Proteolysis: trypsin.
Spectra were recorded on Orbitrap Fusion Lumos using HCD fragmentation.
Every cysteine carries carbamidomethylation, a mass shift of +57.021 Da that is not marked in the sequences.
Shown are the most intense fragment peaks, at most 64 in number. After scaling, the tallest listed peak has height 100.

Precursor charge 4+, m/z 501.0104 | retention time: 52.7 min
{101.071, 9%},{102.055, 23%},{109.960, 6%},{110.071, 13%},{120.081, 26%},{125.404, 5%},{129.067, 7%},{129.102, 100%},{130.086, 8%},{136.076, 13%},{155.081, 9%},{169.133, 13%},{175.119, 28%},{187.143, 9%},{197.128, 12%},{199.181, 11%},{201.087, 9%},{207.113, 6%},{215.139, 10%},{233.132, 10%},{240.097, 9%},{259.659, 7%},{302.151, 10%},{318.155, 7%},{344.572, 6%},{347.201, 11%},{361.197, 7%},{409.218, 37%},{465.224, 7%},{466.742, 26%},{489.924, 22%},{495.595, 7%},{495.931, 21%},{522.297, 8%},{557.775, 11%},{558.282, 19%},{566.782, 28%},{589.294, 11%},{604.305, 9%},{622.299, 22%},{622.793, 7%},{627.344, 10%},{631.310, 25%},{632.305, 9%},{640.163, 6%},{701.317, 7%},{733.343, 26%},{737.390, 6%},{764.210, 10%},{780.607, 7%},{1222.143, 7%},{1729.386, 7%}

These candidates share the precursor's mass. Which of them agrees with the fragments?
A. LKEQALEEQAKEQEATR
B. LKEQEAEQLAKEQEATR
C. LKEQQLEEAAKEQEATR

C

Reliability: 0.99
Fragment matches: y1 at 175.119; y10^2+ at 566.782; y8^2+ at 466.742; y6 at 733.343; y11^2+ at 631.310; imm E at 102.055; y11-18^2+ at 622.299; y3 at 347.201; y10-18^2+ at 557.775; b5 at 627.344; imm Q at 101.071; y5 at 604.305; y11-17^2+ at 622.793